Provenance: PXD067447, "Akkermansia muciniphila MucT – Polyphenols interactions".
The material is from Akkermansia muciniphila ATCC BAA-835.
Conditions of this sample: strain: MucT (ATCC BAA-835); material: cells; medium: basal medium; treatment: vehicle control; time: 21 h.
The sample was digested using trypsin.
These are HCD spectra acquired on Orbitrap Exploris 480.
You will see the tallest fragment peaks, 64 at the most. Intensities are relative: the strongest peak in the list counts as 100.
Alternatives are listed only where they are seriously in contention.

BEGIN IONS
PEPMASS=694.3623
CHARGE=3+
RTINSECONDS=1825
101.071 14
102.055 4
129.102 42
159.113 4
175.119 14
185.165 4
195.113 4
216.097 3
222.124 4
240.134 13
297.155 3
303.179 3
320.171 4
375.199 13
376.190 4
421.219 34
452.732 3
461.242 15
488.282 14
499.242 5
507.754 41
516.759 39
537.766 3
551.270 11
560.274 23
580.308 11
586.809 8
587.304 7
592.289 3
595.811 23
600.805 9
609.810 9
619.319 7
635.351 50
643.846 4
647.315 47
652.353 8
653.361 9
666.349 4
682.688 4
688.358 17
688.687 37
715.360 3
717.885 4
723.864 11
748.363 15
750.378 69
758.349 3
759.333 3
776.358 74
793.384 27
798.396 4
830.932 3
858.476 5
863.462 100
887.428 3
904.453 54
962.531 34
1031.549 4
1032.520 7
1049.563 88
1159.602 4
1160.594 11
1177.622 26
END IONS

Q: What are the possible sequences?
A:
1) RYTPEEKQSVLDFIAER, near certain, 99%

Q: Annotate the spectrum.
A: imm Q at 101.071; imm E at 102.055; y1 at 175.119; internal QS at 216.097; b2 at 320.171; y3 at 375.199; internal LDF at 376.190; b3 at 421.219; b7^2+ at 452.732; internal FIAE at 461.242; y4 at 488.282; b8-18^2+ at 507.754; b8^2+ at 516.759; b9-18^2+ at 551.270; b9^2+ at 560.274; y10-18^2+ at 580.308; b10-18^2+ at 600.805; b10^2+ at 609.810; a5 at 619.319; y5 at 635.351; b5 at 647.315; y11^2+ at 653.361; b11^2+ at 666.349; parent-18^3+ at 688.358; parent-17^3+ at 688.687; y12^2+ at 717.885; b12^2+ at 723.864; a6 at 748.363; y6 at 750.378; b6-18 at 758.349; b6-17 at 759.333; b6 at 776.358; y14^2+ at 830.932; y7 at 863.462; b7-17 at 887.428; b7 at 904.453; y8 at 962.531; y9-18 at 1031.549; b8 at 1032.520; y9 at 1049.563; y10-18 at 1159.602; y10-17 at 1160.594; y10 at 1177.622

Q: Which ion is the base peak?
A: The annotation at m/z 863.462 is y7, which stands for the last 7 residues (LDFIAER), charge 1+.

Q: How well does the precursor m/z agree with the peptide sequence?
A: Calc. m/z 694.3602, error +3.0 ppm.

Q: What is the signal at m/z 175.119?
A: m/z 175.119 represents y1, namely the last residue (R), charge 1+.